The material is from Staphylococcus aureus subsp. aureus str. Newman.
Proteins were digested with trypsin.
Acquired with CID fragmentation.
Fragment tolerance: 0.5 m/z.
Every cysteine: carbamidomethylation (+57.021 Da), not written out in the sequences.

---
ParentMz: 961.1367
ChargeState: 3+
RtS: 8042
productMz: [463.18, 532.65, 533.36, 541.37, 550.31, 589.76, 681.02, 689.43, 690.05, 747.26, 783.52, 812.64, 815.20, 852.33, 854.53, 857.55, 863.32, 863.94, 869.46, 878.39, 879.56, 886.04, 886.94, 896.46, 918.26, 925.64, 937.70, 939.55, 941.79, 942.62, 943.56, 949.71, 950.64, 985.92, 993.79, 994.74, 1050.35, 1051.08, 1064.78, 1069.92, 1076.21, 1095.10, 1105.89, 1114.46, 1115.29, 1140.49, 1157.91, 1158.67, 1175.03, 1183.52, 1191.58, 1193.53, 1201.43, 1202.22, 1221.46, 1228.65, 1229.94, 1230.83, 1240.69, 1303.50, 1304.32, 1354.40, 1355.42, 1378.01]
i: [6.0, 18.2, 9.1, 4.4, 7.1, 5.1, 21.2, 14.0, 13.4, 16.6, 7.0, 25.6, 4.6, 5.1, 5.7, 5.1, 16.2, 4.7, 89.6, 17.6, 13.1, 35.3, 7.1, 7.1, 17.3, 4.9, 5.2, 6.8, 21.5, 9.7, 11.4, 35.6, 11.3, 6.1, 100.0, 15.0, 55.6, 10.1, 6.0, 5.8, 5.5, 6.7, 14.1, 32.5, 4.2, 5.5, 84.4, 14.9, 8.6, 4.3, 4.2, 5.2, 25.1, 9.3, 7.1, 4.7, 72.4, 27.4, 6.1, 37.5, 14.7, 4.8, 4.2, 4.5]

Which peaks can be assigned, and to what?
{"b4-H2O": 463.18, "y4": 541.37, "b5-H2O": 550.31, "y12^2+": 689.43, "y13^2+": 747.26, "y14^2+": 812.64, "b15^2+": 852.33, "y7": 854.53, "y23^3+": 869.46, "b8-H2O": 878.39, "y15^2+": 886.04, "b8": 896.46, "y24^3+": 918.26, "y17^2+": 993.79, "y18^2+ or b19^2+": 1050.35, "y9": 1064.78, "b20^2+ or y19^2+": 1114.46, "y20^2+": 1157.91, "y21^2+": 1201.43, "y22^2+": 1229.94, "b11-H2O": 1240.69, "y23^2+": 1303.50, "b24^2+": 1354.40}

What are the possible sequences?
EFFGSSQLSQFMDQANPLAELTHKR
Confidence: very high, 99%

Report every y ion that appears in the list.
y4, y7, y9, y12, y13, y14, y15, y17, y20, y21, y22, y23 and y24.

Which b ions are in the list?
b8, b15 and b24.

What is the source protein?
DNA-directed RNA polymerase subunit beta (rpoB, A6QEJ4), residues 459 to 483.

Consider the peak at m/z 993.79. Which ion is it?
The ion y17^2+ accounts for m/z 993.79: the last 17 residues (SQFMDQANPLAELTHKR), charge 2+.